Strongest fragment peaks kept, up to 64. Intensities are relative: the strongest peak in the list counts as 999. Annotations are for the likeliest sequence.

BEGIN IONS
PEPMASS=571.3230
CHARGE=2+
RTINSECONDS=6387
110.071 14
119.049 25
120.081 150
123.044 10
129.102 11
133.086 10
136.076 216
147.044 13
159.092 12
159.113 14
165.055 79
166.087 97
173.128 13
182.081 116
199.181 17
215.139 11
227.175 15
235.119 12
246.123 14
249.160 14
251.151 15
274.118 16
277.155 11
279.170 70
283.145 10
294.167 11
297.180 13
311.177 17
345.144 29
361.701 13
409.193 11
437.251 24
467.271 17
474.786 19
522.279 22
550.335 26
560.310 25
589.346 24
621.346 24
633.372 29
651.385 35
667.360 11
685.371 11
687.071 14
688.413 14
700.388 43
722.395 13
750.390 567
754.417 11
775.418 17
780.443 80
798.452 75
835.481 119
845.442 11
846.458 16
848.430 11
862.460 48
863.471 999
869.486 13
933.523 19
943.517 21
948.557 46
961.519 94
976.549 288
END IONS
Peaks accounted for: 166.087 y1 +F, 279.170 y2 +L, 294.167 b2 +HR, 409.193 b3 +D, 522.279 b4 +I, 621.346 b5 +V, 311.177 b5++, 750.390 b6 +E, 863.471 b7 +L, 976.549 b8 +L, 722.395 a6, 835.481 a7, 948.557 a8, 199.181 internal LL-CO, 227.175 internal LL, 110.071 immonium H, 120.081 immonium F
Proposed sequence: HRDIVELLF (confidence 0.99)
PTMs: none; Chemical formula: C53H84N14O14; Calculated mass: 1140.6291 Da; Precursor error: +2.0 ppm; Backbone bonds with an ion: 7 of 8; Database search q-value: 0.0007; Species: Homo sapiens; Order taken from the database: H1-R2

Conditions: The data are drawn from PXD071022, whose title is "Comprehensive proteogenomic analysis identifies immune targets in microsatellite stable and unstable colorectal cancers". Species: Homo sapiens. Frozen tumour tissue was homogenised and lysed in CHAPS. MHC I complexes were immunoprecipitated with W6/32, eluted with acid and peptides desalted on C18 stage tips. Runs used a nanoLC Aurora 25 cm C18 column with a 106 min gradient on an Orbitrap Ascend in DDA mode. Sample conditions: material: primary tumor tissue (colon); clinical group: colorectal adenocarcinoma; extract: HLA class I peptides (W6/32 immunoprecipitation). The peptides under study were measured in the absence of a protease digestion step. Acquisition instrument: Orbitrap Ascend.